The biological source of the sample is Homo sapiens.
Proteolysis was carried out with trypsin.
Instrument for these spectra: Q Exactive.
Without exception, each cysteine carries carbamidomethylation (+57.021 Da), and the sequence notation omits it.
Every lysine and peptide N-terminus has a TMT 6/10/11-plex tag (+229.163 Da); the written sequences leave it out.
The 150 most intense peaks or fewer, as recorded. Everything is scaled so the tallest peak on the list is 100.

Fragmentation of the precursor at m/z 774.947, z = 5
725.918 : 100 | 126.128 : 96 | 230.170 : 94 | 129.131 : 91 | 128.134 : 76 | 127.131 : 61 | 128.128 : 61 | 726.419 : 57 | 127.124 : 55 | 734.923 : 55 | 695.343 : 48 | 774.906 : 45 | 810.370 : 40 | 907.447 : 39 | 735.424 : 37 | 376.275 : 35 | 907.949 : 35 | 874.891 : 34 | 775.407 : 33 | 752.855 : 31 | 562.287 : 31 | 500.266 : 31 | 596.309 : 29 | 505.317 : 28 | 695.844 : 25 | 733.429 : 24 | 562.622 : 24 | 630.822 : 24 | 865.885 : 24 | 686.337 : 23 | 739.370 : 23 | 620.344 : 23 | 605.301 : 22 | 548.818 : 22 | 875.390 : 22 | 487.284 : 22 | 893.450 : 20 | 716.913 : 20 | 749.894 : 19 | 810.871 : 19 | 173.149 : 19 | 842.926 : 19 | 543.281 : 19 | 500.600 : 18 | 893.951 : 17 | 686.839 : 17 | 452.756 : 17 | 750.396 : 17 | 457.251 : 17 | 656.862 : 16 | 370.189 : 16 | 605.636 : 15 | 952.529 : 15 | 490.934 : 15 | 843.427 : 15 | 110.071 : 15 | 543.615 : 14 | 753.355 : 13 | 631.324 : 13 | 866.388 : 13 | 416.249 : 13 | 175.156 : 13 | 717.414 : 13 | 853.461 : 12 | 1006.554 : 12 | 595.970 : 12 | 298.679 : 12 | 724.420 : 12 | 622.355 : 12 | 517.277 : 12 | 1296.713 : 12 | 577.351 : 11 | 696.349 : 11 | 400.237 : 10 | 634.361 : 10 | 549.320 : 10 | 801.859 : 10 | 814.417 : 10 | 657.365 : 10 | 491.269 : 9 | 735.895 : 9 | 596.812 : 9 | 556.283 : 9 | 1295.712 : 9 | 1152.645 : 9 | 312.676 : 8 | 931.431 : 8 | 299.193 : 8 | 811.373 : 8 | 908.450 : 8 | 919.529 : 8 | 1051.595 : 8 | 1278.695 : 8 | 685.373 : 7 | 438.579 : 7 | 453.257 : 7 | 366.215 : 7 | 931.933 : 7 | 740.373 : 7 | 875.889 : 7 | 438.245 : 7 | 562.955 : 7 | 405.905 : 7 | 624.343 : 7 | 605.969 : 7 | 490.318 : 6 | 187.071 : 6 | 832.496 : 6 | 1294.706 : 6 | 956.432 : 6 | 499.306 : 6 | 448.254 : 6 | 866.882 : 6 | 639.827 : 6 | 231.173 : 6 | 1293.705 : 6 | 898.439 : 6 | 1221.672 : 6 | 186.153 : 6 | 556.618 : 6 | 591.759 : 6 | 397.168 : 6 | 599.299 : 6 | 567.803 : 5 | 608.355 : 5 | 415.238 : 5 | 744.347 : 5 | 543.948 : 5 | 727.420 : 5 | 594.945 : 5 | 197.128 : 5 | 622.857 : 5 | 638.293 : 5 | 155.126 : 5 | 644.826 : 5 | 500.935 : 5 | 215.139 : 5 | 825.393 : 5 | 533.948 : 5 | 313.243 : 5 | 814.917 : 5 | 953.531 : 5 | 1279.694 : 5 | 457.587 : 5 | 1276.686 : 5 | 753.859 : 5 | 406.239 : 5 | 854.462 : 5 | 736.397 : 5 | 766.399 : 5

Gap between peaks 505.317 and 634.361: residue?
Gap: 129.044 | Match: glutamate (E) | Residue mass: 129.043

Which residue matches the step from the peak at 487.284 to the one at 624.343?
Taking the difference yields 137.059, in agreement with histidine (H), residue mass 137.059.

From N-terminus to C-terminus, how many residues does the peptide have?
26 residues long.

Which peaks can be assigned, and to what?
376.275 is y1 | 505.317 is y2 | 634.361 is y3 | 452.756 is y5^2 | 517.277 is y6^2 | 567.803 is y7^2 | 596.309 is y8^2 | 416.249 is b1 | 487.284 is b2 | 624.343 is b3 | 312.676 is b3^2 | 739.370 is b4 | 370.189 is b4^2 | 548.818 is b5^2 | 366.215 is b5^3 | 622.355 is b6^2 | 415.238 is b6^3 | 594.945 is b11^3 | 956.432 is b12^2 | 630.822 is y9-H3PO4^2 | 695.343 is y10-H3PO4^2 | 752.855 is y11-H3PO4^2 | 810.370 is y12-H3PO4^2 | 874.891 is y13-H3PO4^2 | 931.431 is y14-H3PO4^2 | 656.862 is b7-H3PO4^2 | 685.373 is b8-H3PO4^2 | 749.894 is b9-H3PO4^2 | 814.417 is b10-H3PO4^2 | 842.926 is b11-H3PO4^2 | 907.447 is b12-H3PO4^2 | 187.071 is internal-GE | 110.071 is imm H | 230.170 is tag ion | 126.128 is reporter | 127.124 is reporter | 127.131 is reporter | 128.128 is reporter | 128.134 is reporter | 129.131 is reporter | 231.173 is tag ion isotope | 453.257 is y5^2 isotope | 549.320 is b5^2 isotope | 596.812 is y8^2 isotope | 622.857 is b6^2 isotope | 631.324 is y9-H3PO4^2 isotope | 657.365 is b7-H3PO4^2 isotope | 695.844 is y10-H3PO4^2 isotope | 696.349 is y10-H3PO4^2 2nd isotope | 740.373 is b4 isotope | 750.396 is b9-H3PO4^2 isotope | 753.355 is y11-H3PO4^2 isotope | 753.859 is y11-H3PO4^2 2nd isotope | 810.871 is y12-H3PO4^2 isotope | 811.373 is y12-H3PO4^2 2nd isotope | 814.917 is b10-H3PO4^2 isotope | 843.427 is b11-H3PO4^2 isotope | 875.390 is y13-H3PO4^2 isotope | 875.889 is y13-H3PO4^2 2nd isotope | 907.949 is b12-H3PO4^2 isotope | 908.450 is b12-H3PO4^2 2nd isotope | 931.933 is y14-H3PO4^2 isotope

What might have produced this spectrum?
WAHDKFS[Phospho]GEEGEIEDDES[Phospho]GTENREEK - very likely, 95%